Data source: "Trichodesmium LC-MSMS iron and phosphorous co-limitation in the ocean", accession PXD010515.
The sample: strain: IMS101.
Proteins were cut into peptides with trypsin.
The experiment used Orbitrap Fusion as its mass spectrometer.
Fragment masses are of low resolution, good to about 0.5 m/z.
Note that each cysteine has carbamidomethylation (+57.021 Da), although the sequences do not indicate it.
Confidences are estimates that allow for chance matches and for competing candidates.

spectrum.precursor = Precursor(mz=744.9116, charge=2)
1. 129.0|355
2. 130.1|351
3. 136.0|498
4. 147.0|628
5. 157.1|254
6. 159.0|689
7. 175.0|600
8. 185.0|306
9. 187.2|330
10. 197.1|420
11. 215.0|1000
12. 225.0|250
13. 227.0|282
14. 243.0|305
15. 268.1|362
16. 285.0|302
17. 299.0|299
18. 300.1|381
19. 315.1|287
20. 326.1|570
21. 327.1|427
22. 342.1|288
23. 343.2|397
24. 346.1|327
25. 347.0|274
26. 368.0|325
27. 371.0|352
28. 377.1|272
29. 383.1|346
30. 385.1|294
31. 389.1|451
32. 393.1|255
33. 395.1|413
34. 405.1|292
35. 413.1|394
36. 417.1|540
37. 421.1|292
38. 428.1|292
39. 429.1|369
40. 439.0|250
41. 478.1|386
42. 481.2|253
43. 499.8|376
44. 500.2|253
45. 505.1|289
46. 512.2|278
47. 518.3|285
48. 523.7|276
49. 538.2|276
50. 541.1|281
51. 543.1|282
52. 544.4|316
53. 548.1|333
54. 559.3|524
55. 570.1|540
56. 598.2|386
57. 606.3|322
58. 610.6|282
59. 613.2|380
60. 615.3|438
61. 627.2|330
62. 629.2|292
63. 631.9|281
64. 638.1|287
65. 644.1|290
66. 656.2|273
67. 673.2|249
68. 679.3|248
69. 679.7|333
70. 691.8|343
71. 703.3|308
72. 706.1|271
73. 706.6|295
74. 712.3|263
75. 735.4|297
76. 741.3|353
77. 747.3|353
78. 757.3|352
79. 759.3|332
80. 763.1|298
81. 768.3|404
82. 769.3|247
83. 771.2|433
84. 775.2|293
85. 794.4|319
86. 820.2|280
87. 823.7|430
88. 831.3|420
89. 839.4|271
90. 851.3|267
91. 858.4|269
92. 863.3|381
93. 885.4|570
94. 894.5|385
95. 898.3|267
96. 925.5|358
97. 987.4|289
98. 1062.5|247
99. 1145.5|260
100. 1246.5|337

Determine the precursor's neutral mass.
1487.809 Da, calculated as (m/z − 1.00728) × 2.

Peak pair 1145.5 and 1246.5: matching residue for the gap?
The gap comes to 101.0. The residue that fits is threonine (T), residue mass 101.0.

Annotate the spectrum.
y1	147.0
y5	559.3
y8	858.4
y9	987.4
y11	1145.5
y12	1246.5
b2	243.0
y1-H2O	129.0
b2-H2O	225.0
b3-H2O	326.1
b6-H2O	613.2
a2	215.0

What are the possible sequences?
EITSAEIGEIVLSK (0.99)